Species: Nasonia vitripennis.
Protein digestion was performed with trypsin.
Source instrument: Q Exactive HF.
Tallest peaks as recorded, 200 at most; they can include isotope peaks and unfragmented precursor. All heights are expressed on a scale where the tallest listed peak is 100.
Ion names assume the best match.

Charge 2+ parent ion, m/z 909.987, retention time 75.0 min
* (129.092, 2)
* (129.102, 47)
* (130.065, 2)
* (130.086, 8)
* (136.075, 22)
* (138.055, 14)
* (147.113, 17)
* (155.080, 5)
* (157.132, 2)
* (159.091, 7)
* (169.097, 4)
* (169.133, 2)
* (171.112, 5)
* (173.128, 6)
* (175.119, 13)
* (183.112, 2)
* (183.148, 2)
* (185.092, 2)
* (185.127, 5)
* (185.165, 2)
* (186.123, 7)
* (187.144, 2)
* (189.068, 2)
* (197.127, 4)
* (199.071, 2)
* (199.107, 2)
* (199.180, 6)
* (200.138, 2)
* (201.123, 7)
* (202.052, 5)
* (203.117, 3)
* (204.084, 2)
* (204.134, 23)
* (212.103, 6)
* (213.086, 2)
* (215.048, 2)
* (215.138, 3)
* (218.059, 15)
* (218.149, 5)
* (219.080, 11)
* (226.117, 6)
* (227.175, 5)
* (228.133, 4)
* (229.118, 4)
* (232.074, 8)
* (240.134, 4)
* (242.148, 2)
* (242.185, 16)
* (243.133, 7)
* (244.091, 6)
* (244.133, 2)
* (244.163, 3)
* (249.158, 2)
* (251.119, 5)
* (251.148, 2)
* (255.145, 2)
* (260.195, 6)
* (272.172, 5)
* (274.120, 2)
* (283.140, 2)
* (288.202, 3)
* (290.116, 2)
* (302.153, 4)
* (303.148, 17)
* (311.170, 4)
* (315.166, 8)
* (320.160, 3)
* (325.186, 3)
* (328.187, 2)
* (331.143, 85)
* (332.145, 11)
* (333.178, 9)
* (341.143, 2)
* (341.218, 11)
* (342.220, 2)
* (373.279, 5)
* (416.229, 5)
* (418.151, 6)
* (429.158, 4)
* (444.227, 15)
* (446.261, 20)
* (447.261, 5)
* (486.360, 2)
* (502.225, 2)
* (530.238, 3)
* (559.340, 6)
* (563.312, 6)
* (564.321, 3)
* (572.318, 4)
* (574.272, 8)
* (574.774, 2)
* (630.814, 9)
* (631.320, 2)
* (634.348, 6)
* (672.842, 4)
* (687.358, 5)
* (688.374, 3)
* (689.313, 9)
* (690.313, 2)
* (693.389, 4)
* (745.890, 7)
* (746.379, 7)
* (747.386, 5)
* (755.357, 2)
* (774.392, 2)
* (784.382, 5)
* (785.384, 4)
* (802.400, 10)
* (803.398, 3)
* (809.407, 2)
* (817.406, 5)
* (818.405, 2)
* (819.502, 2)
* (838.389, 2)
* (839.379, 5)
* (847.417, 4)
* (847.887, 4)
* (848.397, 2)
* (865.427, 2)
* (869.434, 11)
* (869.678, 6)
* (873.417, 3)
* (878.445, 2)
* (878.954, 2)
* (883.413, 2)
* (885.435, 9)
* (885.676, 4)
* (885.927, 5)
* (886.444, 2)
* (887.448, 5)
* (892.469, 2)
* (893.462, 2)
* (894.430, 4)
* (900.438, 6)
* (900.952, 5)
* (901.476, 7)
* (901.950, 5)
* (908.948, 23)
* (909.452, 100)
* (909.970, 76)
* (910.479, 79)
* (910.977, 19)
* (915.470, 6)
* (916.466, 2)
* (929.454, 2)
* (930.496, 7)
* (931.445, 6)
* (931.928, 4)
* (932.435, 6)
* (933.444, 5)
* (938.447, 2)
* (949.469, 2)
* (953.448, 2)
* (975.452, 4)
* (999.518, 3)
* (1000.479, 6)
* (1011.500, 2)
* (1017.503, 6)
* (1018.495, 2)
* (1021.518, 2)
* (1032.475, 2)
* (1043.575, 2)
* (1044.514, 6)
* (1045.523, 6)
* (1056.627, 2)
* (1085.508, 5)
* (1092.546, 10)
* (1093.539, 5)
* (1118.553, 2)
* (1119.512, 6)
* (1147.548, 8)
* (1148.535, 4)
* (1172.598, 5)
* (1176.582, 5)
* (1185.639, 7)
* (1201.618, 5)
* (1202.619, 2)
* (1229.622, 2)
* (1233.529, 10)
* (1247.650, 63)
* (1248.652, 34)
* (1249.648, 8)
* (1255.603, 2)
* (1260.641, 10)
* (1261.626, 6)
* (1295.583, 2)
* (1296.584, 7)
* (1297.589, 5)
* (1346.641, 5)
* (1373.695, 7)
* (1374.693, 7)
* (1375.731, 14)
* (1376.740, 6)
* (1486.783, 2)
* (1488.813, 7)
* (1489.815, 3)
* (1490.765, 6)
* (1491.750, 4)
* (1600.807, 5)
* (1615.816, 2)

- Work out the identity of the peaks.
  147.113 is y1 +K, 204.134 is y2 +G, 333.178 is y3 +E, 446.261 is y4 +L, 559.340 is y5 +I, 819.502 is y7 +FL, 1247.650 is y11, 1375.731 is y12 +K, 688.374 is y12^2+, 1488.813 is y13 +L, 218.059 is b2 +C[Carbamidomethyl]G, 331.143 is b3 +I, 444.227 is b4 +L, 572.318 is b5 +K, 885.435 is b8 +PSE, 1000.479 is b9 +D, 1147.548 is b10 +F, 574.272 is b10^2+, 1260.641 is b11 +L, 630.814 is b11^2+, 1373.695 is b12 +I, 687.358 is b12^2+, 1486.783 is b13 +L, 1615.816 is b14 +E, 129.102 is y1-18, 130.086 is y1-17, 186.123 is y2-18, 315.166 is y3-18, 1229.622 is y11-18, 303.148 is a3, 416.229 is a4, 901.476 is prec-17^2+, 171.112 is GI internal, 185.092 is PS internal, 199.180 is IL-28 internal, 215.138 is LE-28 internal, 227.175 is IL internal, 242.185 is LK internal, 243.133 is LE internal, 429.158 is PSED internal, 689.313 is PSEDFL internal, 244.133 is LE internal M+1, 332.145 is b3 M+1, 447.261 is y4 M+1, 574.774 is b10^2+ M+1, 631.320 is b11^2+ M+1, 690.313 is PSEDFL internal M+1, 886.444 is b8 M+1, 1248.652 is y11 M+1, 1249.648 is y11 M+2, 1374.693 is b12 M+1, 1376.740 is y12 M+1, 1489.815 is y13 M+1

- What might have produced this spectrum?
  {"C[Carbamidomethyl]GILKPSEDFLILEGK": "99%"}

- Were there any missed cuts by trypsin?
  Zero.

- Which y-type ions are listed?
  y1, y2, y3, y4, y5, y7, y11, y12 and y13.

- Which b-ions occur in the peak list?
  b2, b3, b4, b5, b8, b9, b10, b11, b12, b13 and b14.